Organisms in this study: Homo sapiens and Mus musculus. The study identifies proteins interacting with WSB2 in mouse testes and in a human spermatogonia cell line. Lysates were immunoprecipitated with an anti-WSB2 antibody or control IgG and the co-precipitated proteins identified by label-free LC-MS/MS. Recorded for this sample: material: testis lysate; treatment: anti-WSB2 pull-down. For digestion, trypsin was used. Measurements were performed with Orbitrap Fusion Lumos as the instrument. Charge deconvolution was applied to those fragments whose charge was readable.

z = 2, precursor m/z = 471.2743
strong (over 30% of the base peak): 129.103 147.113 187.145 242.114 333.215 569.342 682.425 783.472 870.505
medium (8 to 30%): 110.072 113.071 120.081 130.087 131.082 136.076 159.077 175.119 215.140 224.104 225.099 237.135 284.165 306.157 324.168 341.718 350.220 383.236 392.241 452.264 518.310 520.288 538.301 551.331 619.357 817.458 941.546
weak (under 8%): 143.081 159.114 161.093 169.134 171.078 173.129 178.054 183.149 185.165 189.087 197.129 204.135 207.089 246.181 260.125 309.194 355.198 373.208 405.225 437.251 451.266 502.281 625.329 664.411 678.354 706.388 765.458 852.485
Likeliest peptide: ASTLVHSVK (99%)
PTMs: none
Chemical formula: C41H72N12O13
Monoisotopic mass: 940.5342 Da
Error: -0.1 ppm
Precursor neutral mass: 940.534 Da
Peaks accounted for: {"imm H": 110.072, "y1-H2O": 129.103, "y1-NH3": 130.087, "a2": 131.082, "y1": 147.113, "b2": 159.077, "internal ST-CO": 161.093, "internal ST-H2O": 171.078, "internal TL-CO": 187.145, "internal ST": 189.087, "internal TL-H2O": 197.129, "internal HS-H2O": 207.089, "internal TL": 215.140, "internal HS": 225.099, "internal VH": 237.135, "b3-H2O": 242.114, "y2": 246.181, "b3": 260.125, "internal VHS-H2O": 306.157, "internal VHS": 324.168, "y3": 333.215, "y6^2": 341.718, "internal LVH": 350.220, "b4-H2O": 355.198, "b4": 373.208, "y7-H2O^2": 383.236, "y7^2": 392.241, "internal LVHS": 437.251, "internal TLVH": 451.266, "y4-H2O": 452.264, "y5-H2O": 551.331, "y5": 569.342, "y6-H2O": 664.411, "b7-H2O": 678.354, "y6": 682.425, "y7-H2O": 765.458, "y7": 783.472, "y8": 870.505, "p": 941.546}